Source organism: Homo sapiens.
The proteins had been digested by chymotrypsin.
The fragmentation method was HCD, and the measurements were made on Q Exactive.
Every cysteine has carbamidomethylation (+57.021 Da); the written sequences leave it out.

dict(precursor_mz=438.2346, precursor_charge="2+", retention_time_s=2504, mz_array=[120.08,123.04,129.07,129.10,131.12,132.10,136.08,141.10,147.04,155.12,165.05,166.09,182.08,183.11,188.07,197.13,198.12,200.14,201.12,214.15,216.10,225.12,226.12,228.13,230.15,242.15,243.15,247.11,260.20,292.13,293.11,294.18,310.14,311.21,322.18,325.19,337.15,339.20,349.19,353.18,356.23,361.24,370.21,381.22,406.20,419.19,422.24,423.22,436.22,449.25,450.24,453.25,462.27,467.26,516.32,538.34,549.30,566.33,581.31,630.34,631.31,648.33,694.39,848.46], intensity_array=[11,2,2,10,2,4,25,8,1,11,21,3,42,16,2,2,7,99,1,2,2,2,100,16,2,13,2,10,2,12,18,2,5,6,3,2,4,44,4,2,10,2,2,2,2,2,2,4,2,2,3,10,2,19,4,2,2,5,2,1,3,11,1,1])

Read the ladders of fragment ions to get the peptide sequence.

Precursor (2+) at m/z 438.2346: neutral mass 874.455 Da.

The y series goes from the C-terminus, and its starting value is water plus a proton (19.018):
y1 182.08: +163.06 = Y
y2 310.14: +128.06 = Q
y3 423.22: +113.08 = L/I
y5 648.33: +225.11 = a gap, perhaps P + Q
Last y ion to MH+: 227.13 = a gap, perhaps A + R, or L/I + N, or Q + V

In the b series, reading runs from the N-terminus and begins at a proton (1.007):
b2 228.13: +227.12 = a gap, perhaps A + R, or L/I + N, or Q + V
b3 325.19: +97.06 = P
b4 453.25: +128.06 = Q
b5 566.33: +113.08 = L/I
b6 694.39: +128.06 = Q
What remains between the final b ion and the whole peptide (MH+, less water)? 163.06 = Y

What the steps support is [227.12]PQLQY; they leave the rest open. Read L as L or I.

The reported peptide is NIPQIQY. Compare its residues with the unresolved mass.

227.12 = NI (calculated 227.127)
The peptide's calculated mass is 874.455 Da.

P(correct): 99%
Identified fragments: {"imm(Y)": 136.08, "y1": 182.08, "PQ-CO internal": 198.12, "a2": 200.14, "QI-CO internal": 214.15, "PQ internal": 226.12, "b2": 228.13, "QI internal": 242.15, "y2-H2O": 292.13, "y2-NH3": 293.11, "y2": 310.14, "b3": 325.19, "IPQ internal": 339.20, "QIQ internal": 370.21, "y3-NH3": 406.20, "y3": 423.22, "b4-NH3": 436.22, "b4": 453.25, "PQIQ internal": 467.26, "a5": 538.34, "b5-NH3": 549.30, "b5": 566.33, "y5-NH3": 631.31, "y5": 648.33, "b6": 694.39}